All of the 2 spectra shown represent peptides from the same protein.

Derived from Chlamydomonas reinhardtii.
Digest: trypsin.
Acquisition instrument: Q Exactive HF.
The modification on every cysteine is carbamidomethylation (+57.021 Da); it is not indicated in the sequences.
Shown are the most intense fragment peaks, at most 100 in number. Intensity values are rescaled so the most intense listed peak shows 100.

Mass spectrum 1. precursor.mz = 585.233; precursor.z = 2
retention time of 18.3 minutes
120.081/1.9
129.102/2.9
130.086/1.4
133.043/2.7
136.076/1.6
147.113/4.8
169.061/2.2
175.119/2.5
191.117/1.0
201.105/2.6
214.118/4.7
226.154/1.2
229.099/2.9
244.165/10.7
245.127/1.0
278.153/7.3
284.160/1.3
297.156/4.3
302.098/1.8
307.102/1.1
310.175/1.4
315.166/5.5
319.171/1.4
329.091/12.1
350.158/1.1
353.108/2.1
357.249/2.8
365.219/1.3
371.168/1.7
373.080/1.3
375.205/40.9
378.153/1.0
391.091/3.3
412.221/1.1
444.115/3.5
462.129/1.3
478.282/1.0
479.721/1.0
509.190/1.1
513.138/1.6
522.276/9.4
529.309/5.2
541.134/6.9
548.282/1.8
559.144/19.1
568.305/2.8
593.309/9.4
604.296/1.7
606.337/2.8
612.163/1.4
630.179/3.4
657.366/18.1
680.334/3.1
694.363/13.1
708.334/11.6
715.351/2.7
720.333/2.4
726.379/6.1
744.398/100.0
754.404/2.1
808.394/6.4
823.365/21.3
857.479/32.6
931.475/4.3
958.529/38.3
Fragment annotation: y1 at 147.113, y2 at 278.153, y3 at 375.205, y4 at 522.276, y5 at 593.309, y5^2 at 297.156, y6 at 708.334, y7 at 823.365, b4 at 462.129, y1-H2O at 129.102, y1-NH3 at 130.086, b2-H2O at 169.061, b3-H2O at 329.091, b4-H2O at 444.115, b5-H2O at 559.144, b6-H2O at 630.179, internal DDA at 302.098, internal CDD at 391.091, immonium F at 120.081, immonium C(cam) at 133.043
Putative peptide: EGCDDAFPMK
Certainty: firm

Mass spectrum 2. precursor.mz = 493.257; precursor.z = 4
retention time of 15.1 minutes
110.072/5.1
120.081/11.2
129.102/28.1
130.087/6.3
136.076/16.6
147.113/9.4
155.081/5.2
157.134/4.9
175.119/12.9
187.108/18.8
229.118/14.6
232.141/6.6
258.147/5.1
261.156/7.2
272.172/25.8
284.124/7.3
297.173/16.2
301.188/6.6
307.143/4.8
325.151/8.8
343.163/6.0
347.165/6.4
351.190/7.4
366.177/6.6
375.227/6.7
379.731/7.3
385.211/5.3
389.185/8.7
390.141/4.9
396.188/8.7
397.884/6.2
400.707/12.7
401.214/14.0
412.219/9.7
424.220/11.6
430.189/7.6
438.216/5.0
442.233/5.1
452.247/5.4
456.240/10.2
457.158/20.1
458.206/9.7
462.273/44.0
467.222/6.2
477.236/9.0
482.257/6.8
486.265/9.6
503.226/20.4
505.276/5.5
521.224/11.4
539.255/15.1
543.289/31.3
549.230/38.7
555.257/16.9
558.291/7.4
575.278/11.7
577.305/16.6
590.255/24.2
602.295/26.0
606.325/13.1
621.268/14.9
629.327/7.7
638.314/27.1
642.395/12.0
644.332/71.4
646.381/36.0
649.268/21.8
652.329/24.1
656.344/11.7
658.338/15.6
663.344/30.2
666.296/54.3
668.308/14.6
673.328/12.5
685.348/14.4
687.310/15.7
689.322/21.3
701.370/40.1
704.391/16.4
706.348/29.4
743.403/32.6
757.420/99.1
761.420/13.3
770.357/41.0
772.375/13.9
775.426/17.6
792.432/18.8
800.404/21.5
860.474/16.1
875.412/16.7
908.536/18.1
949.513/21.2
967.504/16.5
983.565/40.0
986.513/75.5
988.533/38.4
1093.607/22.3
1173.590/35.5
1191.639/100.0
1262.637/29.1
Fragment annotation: y1 at 147.113, y2 at 261.156, y3 at 424.220, y5 at 652.329, y10 at 1191.639, y10^3 at 397.884, b4 at 389.185, b5 at 503.226, b6 at 666.296, y1-H2O at 129.102, y1-NH3 at 130.087, b6-CH4SO at 602.295, b6-NH3 at 649.268, immonium Y at 136.076
Putative peptide: IM[Oxidation]GANYIPGEKKDLYNK
Certainty: firm

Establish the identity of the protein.
Elongation factor Tu, chloroplastic (CHLRE_12g516200v5, A8JHX9).

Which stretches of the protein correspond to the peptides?
IMGANYIPGEKKDLYNK (413-429), EGCDDAFPMK (472-481).

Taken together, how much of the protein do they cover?
27 of the 845 residues, or 3%.